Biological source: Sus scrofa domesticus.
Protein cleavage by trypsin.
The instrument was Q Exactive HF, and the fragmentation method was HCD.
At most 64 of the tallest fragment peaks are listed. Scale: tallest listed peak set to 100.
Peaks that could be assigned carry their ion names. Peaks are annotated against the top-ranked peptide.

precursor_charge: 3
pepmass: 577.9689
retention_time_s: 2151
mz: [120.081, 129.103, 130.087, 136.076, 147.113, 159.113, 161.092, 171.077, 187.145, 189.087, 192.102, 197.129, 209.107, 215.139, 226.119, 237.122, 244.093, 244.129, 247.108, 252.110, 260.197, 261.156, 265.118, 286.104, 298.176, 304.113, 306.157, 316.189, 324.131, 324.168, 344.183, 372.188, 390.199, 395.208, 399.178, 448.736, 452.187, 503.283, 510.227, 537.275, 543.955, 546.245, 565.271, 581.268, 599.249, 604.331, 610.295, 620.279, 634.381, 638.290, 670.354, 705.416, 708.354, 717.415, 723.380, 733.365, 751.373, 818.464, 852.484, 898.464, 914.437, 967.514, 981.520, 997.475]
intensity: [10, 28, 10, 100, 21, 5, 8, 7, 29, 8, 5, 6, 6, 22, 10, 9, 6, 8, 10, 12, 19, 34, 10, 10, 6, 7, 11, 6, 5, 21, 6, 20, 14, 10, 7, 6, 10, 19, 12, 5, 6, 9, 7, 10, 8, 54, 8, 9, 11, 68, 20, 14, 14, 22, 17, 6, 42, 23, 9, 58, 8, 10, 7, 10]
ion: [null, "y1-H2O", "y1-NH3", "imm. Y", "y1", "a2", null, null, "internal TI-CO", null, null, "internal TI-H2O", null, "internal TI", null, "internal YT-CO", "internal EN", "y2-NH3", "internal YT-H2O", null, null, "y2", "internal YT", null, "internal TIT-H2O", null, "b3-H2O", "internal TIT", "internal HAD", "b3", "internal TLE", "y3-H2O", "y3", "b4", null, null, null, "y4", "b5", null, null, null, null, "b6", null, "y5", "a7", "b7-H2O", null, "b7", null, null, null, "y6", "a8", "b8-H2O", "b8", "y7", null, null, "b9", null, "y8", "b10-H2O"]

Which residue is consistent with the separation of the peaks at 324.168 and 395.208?
The separation is 71.040, consistent with alanine (A) at residue mass 71.037.

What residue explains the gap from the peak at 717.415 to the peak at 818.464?
The gap comes to 101.049. The residue that fits is threonine (T), residue mass 101.048.

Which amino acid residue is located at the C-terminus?
K, that is, lysine.

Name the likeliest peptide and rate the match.
- SVHADAGIYTITLENK 0.99
Apparently also in the isolation window: STDFATSLSVK, 2+, precursor 578.30. Ions: b2 189.087, b3 304.113, y6 634.381, y7 705.416, y8 852.484, y9 967.514